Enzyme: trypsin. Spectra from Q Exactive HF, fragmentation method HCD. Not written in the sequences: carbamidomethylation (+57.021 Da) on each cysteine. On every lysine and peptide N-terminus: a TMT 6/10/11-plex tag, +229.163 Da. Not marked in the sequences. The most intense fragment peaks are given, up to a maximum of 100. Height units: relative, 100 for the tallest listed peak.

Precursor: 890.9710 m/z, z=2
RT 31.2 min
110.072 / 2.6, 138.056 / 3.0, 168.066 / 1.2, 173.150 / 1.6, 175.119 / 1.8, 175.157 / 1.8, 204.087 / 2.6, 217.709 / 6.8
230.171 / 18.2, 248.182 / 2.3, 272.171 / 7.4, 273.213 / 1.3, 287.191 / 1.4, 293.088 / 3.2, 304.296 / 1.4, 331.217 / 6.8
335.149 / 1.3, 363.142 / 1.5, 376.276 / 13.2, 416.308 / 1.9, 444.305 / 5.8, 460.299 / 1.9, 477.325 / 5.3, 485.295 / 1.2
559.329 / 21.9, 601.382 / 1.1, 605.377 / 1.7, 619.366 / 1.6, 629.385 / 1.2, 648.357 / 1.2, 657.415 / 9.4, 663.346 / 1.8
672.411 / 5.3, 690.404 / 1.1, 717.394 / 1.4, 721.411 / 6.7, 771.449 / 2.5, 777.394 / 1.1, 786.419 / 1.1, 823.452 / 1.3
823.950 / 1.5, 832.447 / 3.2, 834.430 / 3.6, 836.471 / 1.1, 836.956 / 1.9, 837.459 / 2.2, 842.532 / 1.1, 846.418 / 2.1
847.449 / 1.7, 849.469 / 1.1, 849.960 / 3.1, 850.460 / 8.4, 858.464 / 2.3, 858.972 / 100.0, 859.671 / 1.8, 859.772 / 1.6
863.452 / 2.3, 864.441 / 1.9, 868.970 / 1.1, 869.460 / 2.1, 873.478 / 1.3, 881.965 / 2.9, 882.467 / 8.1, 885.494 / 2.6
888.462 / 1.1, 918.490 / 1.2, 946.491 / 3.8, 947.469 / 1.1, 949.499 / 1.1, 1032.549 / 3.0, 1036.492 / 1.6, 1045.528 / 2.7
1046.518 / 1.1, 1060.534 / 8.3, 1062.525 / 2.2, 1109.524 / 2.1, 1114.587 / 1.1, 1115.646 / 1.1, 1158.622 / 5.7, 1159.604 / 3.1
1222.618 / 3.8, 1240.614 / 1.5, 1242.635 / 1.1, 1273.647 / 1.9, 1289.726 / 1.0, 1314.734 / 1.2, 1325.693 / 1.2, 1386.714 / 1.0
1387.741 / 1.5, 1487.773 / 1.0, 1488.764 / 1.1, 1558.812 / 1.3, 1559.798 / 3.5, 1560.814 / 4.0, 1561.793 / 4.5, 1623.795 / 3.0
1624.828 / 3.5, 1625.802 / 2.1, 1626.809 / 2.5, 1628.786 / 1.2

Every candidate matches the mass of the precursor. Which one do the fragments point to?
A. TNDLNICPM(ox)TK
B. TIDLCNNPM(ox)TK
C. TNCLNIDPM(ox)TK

Candidate B. Ion matches (b and y): 5 for A, 13 for B and 5 for C.

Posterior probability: 99%
Fragment ions: 858.97: precursor-CH4SO^2 | 559.33: b3 | 230.17: tag ion | 376.28: y1 | 657.42: y4-CH4SO | 1060.53: b7 | 882.47: precursor-NH3^2 | 331.22: b1 | 721.41: y4 | 444.31: b2 | 1158.62: y8-CH4SO | 477.33: y2 | 672.41: b4 | 946.49: b6 | 1222.62: y8 | 832.45: b5 | 881.97: precursor-H2O^2 | 1045.53: y7-CH4SO | 1109.52: y7 | 1273.65: y9-CH4SO | 460.30: y2-NH3 | 416.31: a2 | 1240.61: b9-CH4SO | 918.49: a6 | 949.50: y6